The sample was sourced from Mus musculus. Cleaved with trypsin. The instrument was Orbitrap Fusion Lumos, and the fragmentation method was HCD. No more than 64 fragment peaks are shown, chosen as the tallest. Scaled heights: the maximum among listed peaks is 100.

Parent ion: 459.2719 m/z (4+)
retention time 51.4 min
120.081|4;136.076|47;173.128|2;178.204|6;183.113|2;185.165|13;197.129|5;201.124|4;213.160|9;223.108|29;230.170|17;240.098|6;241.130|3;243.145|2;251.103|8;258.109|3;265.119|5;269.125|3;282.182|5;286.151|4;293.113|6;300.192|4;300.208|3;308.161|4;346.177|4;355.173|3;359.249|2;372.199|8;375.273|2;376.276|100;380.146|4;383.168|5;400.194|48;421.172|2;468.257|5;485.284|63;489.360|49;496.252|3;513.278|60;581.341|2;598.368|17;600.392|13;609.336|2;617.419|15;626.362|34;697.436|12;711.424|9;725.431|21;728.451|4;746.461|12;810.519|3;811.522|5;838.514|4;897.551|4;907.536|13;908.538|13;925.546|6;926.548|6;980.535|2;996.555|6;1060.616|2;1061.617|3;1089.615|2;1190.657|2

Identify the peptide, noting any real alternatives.
RENILVLSYEQLK(+229.16) (99%)

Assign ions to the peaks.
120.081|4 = ?;136.076|47 = imm. Y;173.128|2 = internal LS-28;178.204|6 = ?;183.113|2 = internal LS-18;185.165|13 = internal LV-28;197.129|5 = ?;201.124|4 = internal LS;213.160|9 = internal LV;223.108|29 = internal SY-28;230.170|17 = whole tag;240.098|6 = internal EQ-18;241.130|3 = ?;243.145|2 = ?;251.103|8 = internal SY;258.109|3 = internal EQ;265.119|5 = internal YE-28;269.125|3 = b2-17;282.182|5 = internal VLS-18;286.151|4 = b2;293.113|6 = internal YE;300.192|4 = internal VLS;300.208|3 = ?;308.161|4 = ?;346.177|4 = ?;355.173|3 = ?;359.249|2 = y1-17;372.199|8 = a3;375.273|2 = ?;376.276|100 = y1;380.146|4 = internal SYE;383.168|5 = b3-17;400.194|48 = b3;421.172|2 = internal YEQ;468.257|5 = ?;485.284|63 = a4;489.360|49 = y2;496.252|3 = b4-17;513.278|60 = b4;581.341|2 = ?;598.368|17 = a5;600.392|13 = y3-17;609.336|2 = b10^2;617.419|15 = y3;626.362|34 = b5;697.436|12 = a6;711.424|9 = ?;725.431|21 = b6;728.451|4 = y4-18;746.461|12 = y4;810.519|3 = a7;811.522|5 = ?;838.514|4 = b7;897.551|4 = a8;907.536|13 = b8-18;908.538|13 = b8-18+i;925.546|6 = b8;926.548|6 = b8+i;980.535|2 = ?;996.555|6 = y6;1060.616|2 = ?;1061.617|3 = ?;1089.615|2 = ?;1190.657|2 = ?

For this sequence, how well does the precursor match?
The error is +1.2 ppm relative to the theoretical m/z of 459.2713.

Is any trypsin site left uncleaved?
Missed cleavages: 1; C-terminal to R1.

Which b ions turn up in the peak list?
b2, b3, b4, b5, b6, b7, b8 and b10.